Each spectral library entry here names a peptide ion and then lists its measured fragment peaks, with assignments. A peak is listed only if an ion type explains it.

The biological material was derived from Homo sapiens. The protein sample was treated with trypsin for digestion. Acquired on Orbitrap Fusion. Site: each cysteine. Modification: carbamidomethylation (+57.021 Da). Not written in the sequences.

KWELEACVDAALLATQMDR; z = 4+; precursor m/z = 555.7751
175.119,33 = y1+
258.109,24 = DAA internal
290.147,25 = y2+
343.684,20 = b5++
421.189,29 = y3+
459.215,23 = b7++
549.245,33 = y4+
551.523,22 = precursor-NH3++++
551.775,36 = precursor-NH3++++ M+1
650.295,78 = y5+
686.343,41 = b5+
721.333,100 = y6+
757.385,27 = b6+
834.416,59 = y7+
917.418,37 = b7+
Confidence: 0.99